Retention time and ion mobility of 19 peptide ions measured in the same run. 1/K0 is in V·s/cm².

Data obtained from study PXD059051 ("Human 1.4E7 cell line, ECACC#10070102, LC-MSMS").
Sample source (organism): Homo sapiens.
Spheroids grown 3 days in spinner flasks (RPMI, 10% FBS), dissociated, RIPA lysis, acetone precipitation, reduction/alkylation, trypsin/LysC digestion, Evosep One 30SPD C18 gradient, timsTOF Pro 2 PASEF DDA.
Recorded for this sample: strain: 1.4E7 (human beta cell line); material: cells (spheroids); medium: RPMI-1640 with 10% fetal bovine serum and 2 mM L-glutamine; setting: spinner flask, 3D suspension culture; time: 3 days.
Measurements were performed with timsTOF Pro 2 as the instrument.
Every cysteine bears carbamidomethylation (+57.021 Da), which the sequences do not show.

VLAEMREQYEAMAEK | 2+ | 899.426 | 23.8 min | 1.128
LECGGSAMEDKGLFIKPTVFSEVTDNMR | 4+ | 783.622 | 36.0 min | 1.028
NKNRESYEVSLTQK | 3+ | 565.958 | 11.2 min | 0.820
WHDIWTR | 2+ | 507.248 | 22.4 min | 0.816
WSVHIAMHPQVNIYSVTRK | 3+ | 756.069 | 29.7 min | 0.984
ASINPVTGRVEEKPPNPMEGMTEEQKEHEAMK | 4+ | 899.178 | 21.1 min | 1.092
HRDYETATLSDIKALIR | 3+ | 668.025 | 33.1 min | 0.948
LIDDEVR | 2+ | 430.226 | 12.5 min | 0.777
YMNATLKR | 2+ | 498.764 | 9.0 min | 0.812
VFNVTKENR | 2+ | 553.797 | 9.5 min | 0.859
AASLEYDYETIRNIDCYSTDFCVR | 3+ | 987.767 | 38.2 min | 1.119
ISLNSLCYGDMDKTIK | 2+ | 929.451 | 30.6 min | 1.169
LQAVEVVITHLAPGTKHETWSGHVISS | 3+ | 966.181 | 34.4 min | 1.086
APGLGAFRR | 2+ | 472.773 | 15.5 min | 0.824
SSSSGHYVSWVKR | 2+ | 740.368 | 12.9 min | 0.989
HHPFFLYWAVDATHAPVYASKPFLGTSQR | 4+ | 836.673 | 37.1 min | 1.043
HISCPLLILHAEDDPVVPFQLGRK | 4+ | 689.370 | 36.4 min | 0.955
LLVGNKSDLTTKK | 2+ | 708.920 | 10.8 min | 0.995
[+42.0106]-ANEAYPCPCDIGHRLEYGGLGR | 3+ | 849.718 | 32.0 min | 0.972